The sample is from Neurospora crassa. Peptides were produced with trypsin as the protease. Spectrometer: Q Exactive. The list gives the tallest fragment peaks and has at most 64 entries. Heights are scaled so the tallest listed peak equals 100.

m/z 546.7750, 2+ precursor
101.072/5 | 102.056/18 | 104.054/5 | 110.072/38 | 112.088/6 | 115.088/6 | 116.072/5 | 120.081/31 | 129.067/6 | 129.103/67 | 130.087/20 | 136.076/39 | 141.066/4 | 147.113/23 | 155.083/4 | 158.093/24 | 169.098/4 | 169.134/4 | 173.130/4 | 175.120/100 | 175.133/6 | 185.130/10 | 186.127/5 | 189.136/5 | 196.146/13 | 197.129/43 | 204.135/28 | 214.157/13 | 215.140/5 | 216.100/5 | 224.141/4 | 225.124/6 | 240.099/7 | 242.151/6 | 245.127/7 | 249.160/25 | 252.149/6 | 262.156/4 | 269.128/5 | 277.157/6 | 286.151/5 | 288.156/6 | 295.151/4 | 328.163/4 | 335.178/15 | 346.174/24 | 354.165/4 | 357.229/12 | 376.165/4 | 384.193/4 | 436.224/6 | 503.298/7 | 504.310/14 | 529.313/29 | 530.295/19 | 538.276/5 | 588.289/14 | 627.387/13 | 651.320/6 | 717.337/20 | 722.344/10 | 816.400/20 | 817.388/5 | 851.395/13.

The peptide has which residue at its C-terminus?
It is lysine (K).

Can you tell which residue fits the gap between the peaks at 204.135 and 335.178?
The gap comes to 131.043. The residue that fits is methionine (M), residue mass 131.040.

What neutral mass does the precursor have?
With 1.00728 as the proton mass, (m/z − 1.00728) × 2 = 1091.535 Da.

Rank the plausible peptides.
#1 QLEANTTMGK, highly likely

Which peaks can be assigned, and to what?
129.103: y1-H2O
204.135: y2
147.113: y1
130.087: y1-NH3
102.056: imm(E)
335.178: y3
214.157: a2
851.395: y8
436.224: y4
651.320: y6
242.151: b2
225.124: b2-NH3
104.054: imm(M)
101.072: a1
354.165: b3-NH3
224.141: b2-H2O

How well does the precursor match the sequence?
Referenced to the computed m/z of 546.7713, the error is +6.7 ppm.